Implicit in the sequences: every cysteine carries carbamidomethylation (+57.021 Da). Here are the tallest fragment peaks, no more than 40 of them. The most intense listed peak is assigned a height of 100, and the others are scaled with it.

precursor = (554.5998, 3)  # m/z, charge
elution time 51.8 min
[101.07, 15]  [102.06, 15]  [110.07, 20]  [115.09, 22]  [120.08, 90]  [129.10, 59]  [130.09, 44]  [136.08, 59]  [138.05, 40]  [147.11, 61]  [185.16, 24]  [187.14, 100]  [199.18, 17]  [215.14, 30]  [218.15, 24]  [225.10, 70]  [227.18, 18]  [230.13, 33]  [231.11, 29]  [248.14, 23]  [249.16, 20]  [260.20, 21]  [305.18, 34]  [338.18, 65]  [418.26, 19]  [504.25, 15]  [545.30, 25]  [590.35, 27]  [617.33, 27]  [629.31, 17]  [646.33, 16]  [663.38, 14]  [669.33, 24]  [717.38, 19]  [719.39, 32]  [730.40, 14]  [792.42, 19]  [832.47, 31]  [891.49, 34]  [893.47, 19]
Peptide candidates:
#1 SHLPSFM[+15.9949]EAQEELK (prob. 99%)
PTMs: oxidation on M7; Monoisotopic mass: 1660.7767 Da; Bonds covered: 7 of 13; Taxon: Phaeodactylum tricornutum; Residues whose order the peaks leave open: S1-H2, P4-F6, M7-E8, Q10-E12
Fragment annotation:
m/z 101.07: imm Q
m/z 102.06: imm E
m/z 110.07: imm H
m/z 120.08: imm F
m/z 129.10: y1-18
m/z 130.09: y1-17
m/z 147.11: y1
m/z 225.10: b2
m/z 260.20: y2
m/z 338.18: b3
m/z 504.25: b5-18
m/z 629.31: y5-17
m/z 646.33: y5
m/z 669.33: b6
m/z 717.38: y6

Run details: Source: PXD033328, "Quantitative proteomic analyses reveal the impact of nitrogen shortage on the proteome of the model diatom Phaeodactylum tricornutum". The analysed material came from Phaeodactylum tricornutum. 20 µg protein stacked in NuPAGE gel, in-gel trypsin digestion, tip-based strong cation exchange into 4 fractions, C18 desalting; nanoLC (Reprosil C18, 140 min gradient) on Q Exactive HF, data-dependent MS/MS. Sample conditions: strain: Pt1 CCMP2561; material: cells; time: 7 days. Protease used: trypsin. Recorded with HCD fragmentation (instrument: Q Exactive HF).